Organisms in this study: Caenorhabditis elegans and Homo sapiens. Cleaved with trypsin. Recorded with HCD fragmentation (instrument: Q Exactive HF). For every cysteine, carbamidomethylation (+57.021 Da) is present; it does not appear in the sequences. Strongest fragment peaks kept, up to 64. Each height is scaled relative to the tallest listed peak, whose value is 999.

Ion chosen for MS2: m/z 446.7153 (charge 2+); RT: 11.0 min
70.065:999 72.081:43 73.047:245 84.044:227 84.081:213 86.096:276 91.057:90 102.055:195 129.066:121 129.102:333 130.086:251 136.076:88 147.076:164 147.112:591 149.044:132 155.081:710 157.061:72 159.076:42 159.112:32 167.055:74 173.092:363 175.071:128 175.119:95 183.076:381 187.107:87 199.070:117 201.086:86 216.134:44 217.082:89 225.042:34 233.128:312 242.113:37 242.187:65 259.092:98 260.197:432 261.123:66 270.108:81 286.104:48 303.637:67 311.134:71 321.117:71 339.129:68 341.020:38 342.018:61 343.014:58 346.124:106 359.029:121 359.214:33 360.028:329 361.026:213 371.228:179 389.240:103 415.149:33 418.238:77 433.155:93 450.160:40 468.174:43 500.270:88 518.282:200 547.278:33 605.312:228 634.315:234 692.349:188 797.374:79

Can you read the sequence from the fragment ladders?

The uncharged mass of the precursor at m/z 446.7153 (2+) is 891.416 Da.

Here is the y series, read from the C-terminus and starting from water plus a proton (19.018):
y1 147.112: +128.094 = K
y2 260.197: +113.085 = L/I
y3 389.240: +129.043 = E
y4 518.282: +129.042 = E
y5 605.312: +87.030 = S
y6 692.349: +87.037 = S
Last y ion to MH+: 200.07 = a gap that could be A + E

These singly charged ions give only part of the sequence: <gap 200.07>SSEELK. Read L as L or I.

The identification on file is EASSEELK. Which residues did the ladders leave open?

- EA: calculated 200.080, observed 200.07
Peptide mass: 891.419 Da (calculated).

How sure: very strong, 99%
Ions assigned: 147.112 [y1], 260.197 [y2], 183.076 [b2-H2O], 173.092 [a2], 129.102 [y1-H2O], 86.096 [imm. L/I], 130.086 [y1-NH3], 605.312 [y5], 84.044 [imm. E-H2O], 84.081 [imm. K-NH3], 518.282 [y4], 102.055 [a1], 692.349 [y6], 371.228 [y3-H2O], 346.124 [int. SEE], 389.240 [y3], 433.155 [int. SSEE], 500.270 [y4-H2O], 201.086 [b2], 270.108 [b3-H2O], 242.187 [y2-H2O]